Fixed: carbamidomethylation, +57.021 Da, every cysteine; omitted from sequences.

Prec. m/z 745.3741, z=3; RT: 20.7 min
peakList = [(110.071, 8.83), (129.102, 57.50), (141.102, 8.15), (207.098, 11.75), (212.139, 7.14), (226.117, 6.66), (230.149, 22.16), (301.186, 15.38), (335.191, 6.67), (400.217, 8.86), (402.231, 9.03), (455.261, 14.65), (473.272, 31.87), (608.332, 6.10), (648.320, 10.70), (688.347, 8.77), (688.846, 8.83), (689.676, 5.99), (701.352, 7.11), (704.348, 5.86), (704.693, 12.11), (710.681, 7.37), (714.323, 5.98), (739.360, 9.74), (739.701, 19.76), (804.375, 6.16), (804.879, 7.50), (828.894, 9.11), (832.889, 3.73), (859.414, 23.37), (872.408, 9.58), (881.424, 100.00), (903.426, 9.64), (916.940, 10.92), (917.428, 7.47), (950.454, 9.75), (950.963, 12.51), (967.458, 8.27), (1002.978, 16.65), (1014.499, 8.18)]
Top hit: TKATAPGPEGGGTLHPNPTDKTS
Confidence: 0.90
Elemental formula: C94H152N28O35
Precursor error: +1.3 ppm
Bond coverage: 10 of 22
Organism: Homo sapiens
Observed mass: 2233.100 Da
Explained peaks: 110.071 [H immonium] | 207.098 [y2] | 212.139 [b2-H2O] | 226.117 [int APG] | 230.149 [b2] | 301.186 [b3] | 335.191 [y3] | 402.231 [b4] | 455.261 [b5-H2O] | 473.272 [b5] | 648.320 [y6] | 688.347 [b15++] | 688.846 [b15++ iso1] | 739.360 [precursor-H2O+++] | 739.701 [precursor-NH3+++] | 804.375 [y16++] | 804.879 [y16++ iso1] | 832.889 [y17++] | 859.414 [y8] | 872.408 [y18-H2O++] | 881.424 [y18++] | 916.940 [y19++] | 950.454 [b20++] | 950.963 [b20++ iso1] | 967.458 [y20++] | 1002.978 [y21++] | 1014.499 [b21++]

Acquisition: This one is from Homo sapiens. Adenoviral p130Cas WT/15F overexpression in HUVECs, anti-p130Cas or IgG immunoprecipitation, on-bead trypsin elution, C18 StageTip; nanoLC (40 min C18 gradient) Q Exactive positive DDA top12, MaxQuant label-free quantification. Recorded for this sample: strain: HUVEC; material: endothelial cell lysate immunoprecipitate; treatment: untreated; time: 0 min; method: nanoLC-MS/MS Q Exactive, label-free DDA. Peptide fragmentation: HCD.